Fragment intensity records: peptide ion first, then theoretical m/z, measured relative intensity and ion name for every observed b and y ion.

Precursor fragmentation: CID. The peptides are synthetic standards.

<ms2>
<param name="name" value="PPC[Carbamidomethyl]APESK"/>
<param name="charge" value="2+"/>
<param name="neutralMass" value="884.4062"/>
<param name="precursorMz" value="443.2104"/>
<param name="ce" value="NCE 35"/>
<Mz>147.113 195.113 230.624 234.145 266.142 346.158 363.187 394.684 426.181 531.277 652.276 691.308 739.308 788.361</Mz>
<abundance>9 4 3 53 4 6 4 28 100 7 58 6 22 11</abundance>
<ion>"y1" "b2" "y4 2+" "y2" "y5 2+" "y6 2+" "y3" "y7 2+" "b4" "y5" "b6" "y6" "b7" "y7"</ion>
</ms2>

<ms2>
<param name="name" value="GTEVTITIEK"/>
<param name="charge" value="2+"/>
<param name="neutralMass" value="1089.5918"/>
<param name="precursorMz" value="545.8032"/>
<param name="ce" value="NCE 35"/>
<Mz>147.113 159.076 276.155 288.119 302.189 352.713 387.187 389.239 402.247 466.769 488.235 490.287 517.292 601.319 603.371 702.367 704.419 803.487 815.451 932.530 944.494 1033.578</Mz>
<abundance>1 2 14 16 1 2 34 21 1 21 22 46 22 18 35 9 100 44 3 25 10 1</abundance>
<ion>"y1" "b2" "y2" "b3" "y5 2+" "y6 2+" "b4" "y3" "y7 2+" "y8 2+" "b5" "y4" "y9 2+" "b6" "y5" "b7" "y6" "y7" "b8" "y8" "b9" "y9"</ion>
</ms2>

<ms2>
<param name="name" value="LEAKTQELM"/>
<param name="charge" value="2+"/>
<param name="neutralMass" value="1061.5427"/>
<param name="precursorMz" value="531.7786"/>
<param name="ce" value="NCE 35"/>
<Mz>150.058 243.134 263.142 272.160 314.171 336.190 375.197 392.185 400.711 410.715 442.266 457.253 475.237 520.244 543.314 621.291 671.372 749.386 800.415 820.423 913.499 949.466</Mz>
<abundance>1 40 18 1 8 1 2 7 9 1 5 83 4 4 4 6 20 11 54 100 54 7</abundance>
<ion>"y1" "b2" "y2" "b5 2+" "b3" "b6 2+" "y6 2+" "y3" "b7 2+" "y7 2+" "b4" "b8 2+" "y8 2+" "y4" "b5" "y5" "b6" "y6" "b7" "y7" "b8" "y8"</ion>
</ms2>

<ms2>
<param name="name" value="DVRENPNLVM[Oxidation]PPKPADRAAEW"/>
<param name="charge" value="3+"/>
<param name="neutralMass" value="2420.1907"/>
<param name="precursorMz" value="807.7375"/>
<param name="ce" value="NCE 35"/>
<Mz>356.175 371.204 374.175 413.196 458.220 469.738 500.246 519.272 522.267 570.793 592.790 614.289 619.320 632.315 641.316 692.838 711.342 742.372 753.890 798.914 818.379 825.385 837.935 895.449 904.462 915.432 938.469 1026.004 1037.537 1043.527 1044.536 1104.055 1109.058 1140.580 1184.573 1237.632 1384.668 1483.736 1789.890</Mz>
<abundance>1 1 1 8 1 21 3 13 5 7 6 11 100 19 2 26 3 13 9 20 2 10 2 14 9 44 23 4 34 4 5 4 5 19 36 41 9 1 1</abundance>
<ion>"b6 2+" "b3" "y6 2+" "b7 2+" "y8 2+" "b8 2+" "b4" "b9 2+" "y9 2+" "y10 2+" "b10 2+" "b5" "y11 2+" "y5" "b11 2+" "y12 2+" "b6" "y13 2+" "b13 2+" "y14 2+" "y7" "b7" "b15 2+" "b16 2+" "y16 2+" "y8" "b8" "y18 2+" "b9" "y9" "b19 2+" "y19 2+" "b20 2+" "y10" "b10" "y11" "y12" "y13" "b16"</ion>
</ms2>

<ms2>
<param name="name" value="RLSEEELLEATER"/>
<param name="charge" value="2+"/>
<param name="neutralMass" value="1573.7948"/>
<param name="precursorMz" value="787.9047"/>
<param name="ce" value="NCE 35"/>
<Mz>270.192 304.162 357.224 359.690 372.680 405.209 416.232 429.222 476.246 480.753 486.267 545.275 550.285 585.804 605.289 615.310 636.328 653.312 709.854 718.373 744.352 831.457 857.436 960.500 970.520 1089.542 1099.563 1170.600 1218.585 1271.648 1305.617 1400.690 1418.701</Mz>
<abundance>4 3 6 1 2 3 2 1 85 1 30 2 4 1 11 33 2 1 1 14 48 43 29 41 37 40 100 22 6 10 18 47 28</abundance>
<ion>"b2" "y2" "b3" "y6 2+" "b6 2+" "y3" "y7 2+" "b7 2+" "y4" "y8 2+" "b4" "y9 2+" "b9 2+" "b10 2+" "y5" "b5" "b11 2+" "y11 2+" "y12 2+" "y6" "b6" "y7" "b7" "y8" "b8" "y9" "b9" "b10" "y10" "b11" "y11" "b12" "y12"</ion>
</ms2>